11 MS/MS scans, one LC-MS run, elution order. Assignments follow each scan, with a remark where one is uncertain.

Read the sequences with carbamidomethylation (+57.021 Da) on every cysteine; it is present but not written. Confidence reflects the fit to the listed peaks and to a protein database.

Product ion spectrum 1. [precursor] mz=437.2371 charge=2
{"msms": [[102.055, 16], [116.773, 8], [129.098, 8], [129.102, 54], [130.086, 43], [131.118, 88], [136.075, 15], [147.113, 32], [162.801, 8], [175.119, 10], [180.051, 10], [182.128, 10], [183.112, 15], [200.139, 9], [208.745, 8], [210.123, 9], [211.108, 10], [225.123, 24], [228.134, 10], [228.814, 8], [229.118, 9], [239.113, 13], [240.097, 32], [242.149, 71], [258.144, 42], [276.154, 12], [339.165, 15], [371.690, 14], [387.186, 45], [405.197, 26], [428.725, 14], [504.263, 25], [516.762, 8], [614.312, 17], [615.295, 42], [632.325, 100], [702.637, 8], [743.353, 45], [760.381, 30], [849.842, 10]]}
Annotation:
  147.113 y1 +K
  276.154 y2 +E
  405.197 y3 +E
  504.263 y4 +V
  632.325 y5 +Q
  760.381 y6 +Q
  242.149 b2 +LQ
  129.102 y1-H2O
  130.086 y1-NH3
  258.144 y2-H2O
  387.186 y3-H2O
  614.312 y5-H2O
  615.295 y5-NH3
  743.353 y6-NH3
  371.690 y6-H2O 2+
  225.123 b2-NH3
  428.725 prec-NH3 2+
  200.139 QV-CO internal
  211.108 VE-H2O internal
  228.134 QV internal
  229.118 VE internal
  102.055 imm. E
Assignment: LQQVEEK
P(correct): 98%
Competing matches: -
Bond coverage: 6 of 6; Protein: BMA-DNC-2, isoform g (Bma-dnc-2, A0A1I9G174); Neutral mass: 872.460 Da

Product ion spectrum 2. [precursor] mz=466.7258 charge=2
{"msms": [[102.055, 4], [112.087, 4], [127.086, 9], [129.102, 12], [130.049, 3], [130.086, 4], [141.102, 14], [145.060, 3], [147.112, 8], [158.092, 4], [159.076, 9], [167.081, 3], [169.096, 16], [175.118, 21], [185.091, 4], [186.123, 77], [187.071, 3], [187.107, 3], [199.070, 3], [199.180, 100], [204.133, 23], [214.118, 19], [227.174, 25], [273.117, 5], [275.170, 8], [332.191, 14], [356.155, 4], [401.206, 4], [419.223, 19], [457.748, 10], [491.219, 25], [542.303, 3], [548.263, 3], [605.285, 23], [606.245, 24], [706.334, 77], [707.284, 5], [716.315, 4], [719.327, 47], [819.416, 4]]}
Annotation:
  175.118 y1 +R
  491.219 y4 +SND
  606.245 y5 +D
  719.327 y6 +I
  214.118 b2 +NV
  158.092 y1-NH3
  273.117 y2-NH3
  186.123 a2
  112.087 imm. R-NH3
Assignment: NVIDSNDR
P(correct): 85%
Competing matches: other, probability 15%
Bond coverage: 4 of 7; Neutral mass: 931.437 Da

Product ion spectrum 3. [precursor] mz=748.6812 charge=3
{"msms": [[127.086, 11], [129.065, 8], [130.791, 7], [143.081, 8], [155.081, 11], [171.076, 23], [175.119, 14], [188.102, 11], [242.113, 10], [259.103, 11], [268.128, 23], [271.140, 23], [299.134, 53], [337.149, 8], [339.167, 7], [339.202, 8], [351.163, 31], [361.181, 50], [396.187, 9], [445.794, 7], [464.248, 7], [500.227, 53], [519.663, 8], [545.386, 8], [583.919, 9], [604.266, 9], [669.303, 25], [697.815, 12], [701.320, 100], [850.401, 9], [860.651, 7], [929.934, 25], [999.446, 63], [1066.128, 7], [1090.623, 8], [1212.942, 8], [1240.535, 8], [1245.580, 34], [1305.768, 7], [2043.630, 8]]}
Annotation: no ion series assigned
Assignment: unknown
Neutral mass: 2243.022 Da

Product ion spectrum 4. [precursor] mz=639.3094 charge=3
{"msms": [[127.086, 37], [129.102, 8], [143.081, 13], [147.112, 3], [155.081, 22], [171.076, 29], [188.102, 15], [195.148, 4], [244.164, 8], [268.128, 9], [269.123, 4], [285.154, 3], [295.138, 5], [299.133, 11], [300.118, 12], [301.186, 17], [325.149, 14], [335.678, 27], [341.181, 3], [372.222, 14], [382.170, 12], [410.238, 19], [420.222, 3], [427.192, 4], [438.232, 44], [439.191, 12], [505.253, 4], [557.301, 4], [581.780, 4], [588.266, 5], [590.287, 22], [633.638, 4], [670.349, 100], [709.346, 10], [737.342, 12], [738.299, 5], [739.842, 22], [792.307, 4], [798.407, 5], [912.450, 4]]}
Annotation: no ion series assigned
Assignment: no reliable match
Neutral mass: 1914.906 Da

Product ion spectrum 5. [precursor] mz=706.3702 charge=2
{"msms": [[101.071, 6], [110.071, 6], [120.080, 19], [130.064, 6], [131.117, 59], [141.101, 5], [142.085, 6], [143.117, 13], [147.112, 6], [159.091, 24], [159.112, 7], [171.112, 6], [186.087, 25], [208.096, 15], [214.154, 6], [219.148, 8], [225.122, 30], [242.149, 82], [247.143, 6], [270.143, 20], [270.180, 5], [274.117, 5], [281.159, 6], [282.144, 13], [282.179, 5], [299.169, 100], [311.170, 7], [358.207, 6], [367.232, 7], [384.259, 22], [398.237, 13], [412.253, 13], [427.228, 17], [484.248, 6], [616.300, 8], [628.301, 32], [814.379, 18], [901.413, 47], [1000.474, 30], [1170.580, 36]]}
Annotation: no ion series assigned
Assignment: no confident match
Neutral mass: 1410.726 Da

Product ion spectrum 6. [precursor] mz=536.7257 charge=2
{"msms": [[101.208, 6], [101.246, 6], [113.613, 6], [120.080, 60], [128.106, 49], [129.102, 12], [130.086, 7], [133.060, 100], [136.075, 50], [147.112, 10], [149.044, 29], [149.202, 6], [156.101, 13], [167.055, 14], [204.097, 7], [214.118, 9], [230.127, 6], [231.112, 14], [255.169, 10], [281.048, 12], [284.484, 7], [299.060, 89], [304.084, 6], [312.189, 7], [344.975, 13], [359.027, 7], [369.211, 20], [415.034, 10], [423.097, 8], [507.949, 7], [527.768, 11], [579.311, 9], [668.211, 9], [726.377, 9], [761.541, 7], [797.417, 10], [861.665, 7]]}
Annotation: no ion series assigned
Assignment: unidentified
Neutral mass: 1071.437 Da

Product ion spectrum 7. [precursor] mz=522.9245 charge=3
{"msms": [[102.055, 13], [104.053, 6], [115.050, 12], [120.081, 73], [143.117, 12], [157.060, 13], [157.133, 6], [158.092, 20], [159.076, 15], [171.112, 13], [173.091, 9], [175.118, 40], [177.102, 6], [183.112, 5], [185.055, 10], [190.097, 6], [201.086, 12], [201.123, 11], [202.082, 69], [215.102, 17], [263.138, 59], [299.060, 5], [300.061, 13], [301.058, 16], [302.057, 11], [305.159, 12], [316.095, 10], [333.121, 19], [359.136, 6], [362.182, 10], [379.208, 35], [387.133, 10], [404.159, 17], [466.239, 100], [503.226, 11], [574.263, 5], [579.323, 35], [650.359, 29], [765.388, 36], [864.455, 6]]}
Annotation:
  175.118 y1 +R
  379.208 y3 +GF
  466.239 y4 +S
  579.323 y5 +L
  650.359 y6 +A
  765.388 y7 +D
  864.455 y8 +V
  202.082 b2 +SN
  333.121 b3 +M
  404.159 b4 +A
  503.226 b5 +V
  574.263 b6 +A
  158.092 y1-NH3
  305.159 y2-NH3
  362.182 y3-NH3
  185.055 b2-NH3
  316.095 b3-NH3
  387.133 b4-NH3
  143.117 AV-CO internal
  171.112 AV internal
  173.091 AE-CO internal
  183.112 LS-H2O internal
  201.086 AE internal
  201.123 LS internal
  215.102 VD internal
  102.055 imm. E
  104.053 imm. M
  120.081 imm. F
Assignment: SNMAVAEVDALSGFR
P(correct): 99%
Competing matches: -
Bond coverage: 12 of 14; Neutral mass: 1565.752 Da

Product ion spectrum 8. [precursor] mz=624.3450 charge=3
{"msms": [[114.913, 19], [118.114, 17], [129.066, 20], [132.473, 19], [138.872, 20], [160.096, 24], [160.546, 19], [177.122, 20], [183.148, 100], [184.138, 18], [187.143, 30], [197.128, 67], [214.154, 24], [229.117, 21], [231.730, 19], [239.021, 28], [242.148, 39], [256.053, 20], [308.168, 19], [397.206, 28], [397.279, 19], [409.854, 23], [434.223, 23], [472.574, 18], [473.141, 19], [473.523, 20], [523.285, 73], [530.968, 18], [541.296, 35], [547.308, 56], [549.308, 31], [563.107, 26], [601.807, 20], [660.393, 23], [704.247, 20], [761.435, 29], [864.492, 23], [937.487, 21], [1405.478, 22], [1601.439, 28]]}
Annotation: no ion series assigned
Assignment: unidentified
Neutral mass: 1870.013 Da

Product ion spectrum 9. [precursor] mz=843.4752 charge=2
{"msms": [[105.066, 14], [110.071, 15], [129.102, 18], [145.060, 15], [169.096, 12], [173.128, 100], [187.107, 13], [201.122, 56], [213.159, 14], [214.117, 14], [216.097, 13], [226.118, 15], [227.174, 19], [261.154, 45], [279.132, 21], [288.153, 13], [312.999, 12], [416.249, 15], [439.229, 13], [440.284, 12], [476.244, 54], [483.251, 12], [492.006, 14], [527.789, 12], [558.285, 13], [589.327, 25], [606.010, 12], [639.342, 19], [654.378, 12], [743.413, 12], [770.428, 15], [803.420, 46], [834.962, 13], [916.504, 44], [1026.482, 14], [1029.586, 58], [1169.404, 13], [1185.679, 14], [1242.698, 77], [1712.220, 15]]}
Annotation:
  261.154 y2 +NK
  476.244 y4 +SQ
  589.327 y5 +L
  803.420 y7 +DV
  916.504 y8 +I
  1029.586 y9 +L
  1185.679 y11 +GV
  1242.698 y12 +G
  743.413 y15 2+ +SGV
  201.122 b2 +SL
  288.153 b3 +S
  558.285 b7
  770.428 b9 +VL
  129.102 y1-H2O
  483.251 b6-H2O
  639.342 b8-H2O
  173.128 a2
  834.962 prec-NH3 2+
  145.060 SG internal
  213.159 VL internal
  214.117 GVG internal
  216.097 SQ internal
  227.174 LI internal
Assignment: SLSGVGGVLIDVLSQNK
P(correct): 99%
Competing matches: -
Bond coverage: 11 of 16; Neutral mass: 1684.936 Da

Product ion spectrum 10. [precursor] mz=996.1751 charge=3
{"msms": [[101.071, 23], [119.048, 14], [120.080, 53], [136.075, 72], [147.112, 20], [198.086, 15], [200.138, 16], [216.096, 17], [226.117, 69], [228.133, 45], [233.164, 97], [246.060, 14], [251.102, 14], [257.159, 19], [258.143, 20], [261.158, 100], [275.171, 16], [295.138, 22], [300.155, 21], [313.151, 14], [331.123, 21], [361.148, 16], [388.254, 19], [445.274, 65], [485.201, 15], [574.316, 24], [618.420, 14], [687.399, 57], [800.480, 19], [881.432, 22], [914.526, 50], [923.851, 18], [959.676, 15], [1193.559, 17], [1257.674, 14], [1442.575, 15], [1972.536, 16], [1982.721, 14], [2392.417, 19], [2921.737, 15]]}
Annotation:
  147.112 y1 +K
  275.171 y2 +Q
  388.254 y3 +L
  445.274 y4 +G
  574.316 y5 +E
  687.399 y6 +L
  800.480 y7 +I
  914.526 y8 +N
  261.158 b2 +LF
  881.432 b7
  257.159 y2-H2O
  258.143 y2-NH3
  233.164 a2
  198.086 QS-H2O internal
  200.138 IN-CO internal
  216.096 QS internal
  226.117 PQ internal
  228.133 IN internal
  251.102 SY internal
  295.138 PQS-H2O internal
  300.155 LEG internal
  313.151 PQS internal
  331.123 TND internal
  101.071 imm. Q
  120.080 imm. F
  136.075 imm. Y
Assignment: LFINYTEPQSYTTATNDINILEGLQK
P(correct): 90%
Competing matches: -
Bond coverage: 10 of 25; Neutral mass: 2985.503 Da

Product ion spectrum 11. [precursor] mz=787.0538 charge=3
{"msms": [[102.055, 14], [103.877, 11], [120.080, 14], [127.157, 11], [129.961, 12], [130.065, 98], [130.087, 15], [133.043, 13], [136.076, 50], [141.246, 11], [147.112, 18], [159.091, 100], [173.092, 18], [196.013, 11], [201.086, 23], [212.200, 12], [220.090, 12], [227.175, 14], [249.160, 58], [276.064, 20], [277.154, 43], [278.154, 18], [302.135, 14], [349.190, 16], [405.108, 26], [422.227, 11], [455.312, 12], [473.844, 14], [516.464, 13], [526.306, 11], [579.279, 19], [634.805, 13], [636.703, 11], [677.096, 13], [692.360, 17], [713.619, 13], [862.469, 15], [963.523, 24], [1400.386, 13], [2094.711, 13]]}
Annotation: no ion series assigned
Assignment: unassigned
Neutral mass: 2358.140 Da

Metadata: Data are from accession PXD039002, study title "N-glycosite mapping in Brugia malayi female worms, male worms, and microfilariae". Taxonomy: Brugia malayi. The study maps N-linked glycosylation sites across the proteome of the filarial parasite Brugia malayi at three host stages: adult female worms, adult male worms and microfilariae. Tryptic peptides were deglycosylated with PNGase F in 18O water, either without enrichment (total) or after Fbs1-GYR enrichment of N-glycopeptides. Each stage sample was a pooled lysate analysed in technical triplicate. Sample details: material: whole worms; time: adult female; treatment: PNGase F deglycosylation in 18O water; extract: total tryptic peptides (no enrichment). Proteins were digested with trypsin. The fragmentation method was HCD, and the measurements were made on Q Exactive.